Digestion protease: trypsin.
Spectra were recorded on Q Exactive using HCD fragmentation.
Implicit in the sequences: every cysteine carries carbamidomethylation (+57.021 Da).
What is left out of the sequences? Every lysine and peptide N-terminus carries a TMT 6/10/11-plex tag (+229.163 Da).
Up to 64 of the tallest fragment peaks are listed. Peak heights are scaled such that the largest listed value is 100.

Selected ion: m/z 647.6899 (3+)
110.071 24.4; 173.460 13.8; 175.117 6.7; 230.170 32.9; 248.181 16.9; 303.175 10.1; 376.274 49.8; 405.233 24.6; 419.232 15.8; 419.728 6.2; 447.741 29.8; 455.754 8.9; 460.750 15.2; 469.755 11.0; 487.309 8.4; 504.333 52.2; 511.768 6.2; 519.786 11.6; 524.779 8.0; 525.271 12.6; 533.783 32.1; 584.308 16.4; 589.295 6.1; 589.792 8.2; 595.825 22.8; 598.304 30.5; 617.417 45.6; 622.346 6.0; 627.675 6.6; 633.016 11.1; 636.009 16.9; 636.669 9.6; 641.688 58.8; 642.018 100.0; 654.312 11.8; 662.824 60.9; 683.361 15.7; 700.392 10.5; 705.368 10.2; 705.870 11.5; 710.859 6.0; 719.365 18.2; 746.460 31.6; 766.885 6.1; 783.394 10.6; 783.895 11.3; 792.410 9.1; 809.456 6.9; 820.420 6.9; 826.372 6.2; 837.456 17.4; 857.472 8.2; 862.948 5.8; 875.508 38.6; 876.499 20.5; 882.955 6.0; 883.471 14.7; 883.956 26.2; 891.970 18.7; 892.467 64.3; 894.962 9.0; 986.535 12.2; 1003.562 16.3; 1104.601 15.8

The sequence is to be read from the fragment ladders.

Precursor at m/z 647.6899 and 3+, hence neutral mass 1940.048 Da.

y series, read from the C-terminus, starting from water plus a proton (19.018):
y1 376.274: +357.256 = K(+229.16)
y2 504.333: +128.059 = Q
y3 617.417: +113.084 = L/I
y4 746.460: +129.043 = E
y5 875.508: +129.048 = E
y6 1003.562: +128.054 = Q
y7 1104.601: +101.039 = T
Last y ion to whole peptide (MH+): 836.45 = a gap that this step does not resolve

b ladder from the N-terminus, baseline proton = 1.007:
b? 700.392: +699.385 = a gap that this step does not resolve
b? 837.456: +137.064 = H

Sequence with mass gaps: (699.385 Da)HTQEELQK. L is written for L/I.

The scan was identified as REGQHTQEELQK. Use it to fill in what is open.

699.385: (+229.16)-REGQ, 699.387 by calculation
The peptide's calculated mass is 1940.048 Da.

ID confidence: 0.99
What each peak is:
110.071  imm(H)
230.170  cleaved tag
376.274  y1
419.232  b5 2+
460.750  b6-H2O 2+
469.755  b6 2+
487.309  y2-NH3
504.333  y2
524.779  b7-H2O 2+
525.271  b7-NH3 2+
533.783  b7 2+
589.295  b8-H2O 2+
589.792  b8-NH3 2+
598.304  b8 2+
617.417  y3
641.688  p-H2O 3+
642.018  p-NH3 3+
654.312  b9-NH3 2+
662.824  b9 2+
683.361  b4-NH3
700.392  b4
705.368  y10-NH3 2+
705.870  y10-NH3 2+ iso1
710.859  b10-NH3 2+
719.365  b10 2+
746.460  y4
783.394  b11 2+
783.895  b11 2+ iso1
809.456  a5
820.420  b5-NH3
837.456  b5
875.508  y5
986.535  y6-NH3
1003.562  y6
1104.601  y7